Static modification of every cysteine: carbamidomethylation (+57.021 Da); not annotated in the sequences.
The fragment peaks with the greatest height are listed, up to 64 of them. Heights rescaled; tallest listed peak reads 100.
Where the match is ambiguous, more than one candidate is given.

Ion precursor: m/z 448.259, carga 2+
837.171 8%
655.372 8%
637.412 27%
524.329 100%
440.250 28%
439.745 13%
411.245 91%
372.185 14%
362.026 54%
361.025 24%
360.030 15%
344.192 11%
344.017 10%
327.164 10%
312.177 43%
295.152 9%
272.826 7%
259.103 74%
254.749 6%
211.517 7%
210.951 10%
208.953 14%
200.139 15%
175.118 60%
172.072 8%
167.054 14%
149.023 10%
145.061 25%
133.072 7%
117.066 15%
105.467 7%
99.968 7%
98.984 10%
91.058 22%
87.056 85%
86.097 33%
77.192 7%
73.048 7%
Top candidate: SGNILVHR (50%); or SGNLLVHR (50%)
These differ only by I and L, which have the same mass.
Labelled peaks for the leading candidate:
m/z 86.097: immonium L/I
m/z 87.056: immonium N
m/z 117.066: a2
m/z 145.061: b2
m/z 172.072: int GN
m/z 175.118: y1
m/z 259.103: b3
m/z 295.152: y2-17
m/z 312.177: y2
m/z 344.192: a4
m/z 372.185: b4
m/z 411.245: y3
m/z 439.745: p-17^2+
m/z 524.329: y4
m/z 637.412: y5

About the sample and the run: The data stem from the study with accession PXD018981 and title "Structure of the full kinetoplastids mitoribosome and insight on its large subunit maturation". Species listed for the study: Leishmania tarentolae and Trypanosoma cruzi cruzi. The protease used was trypsin. The peptides were measured on Q Exactive.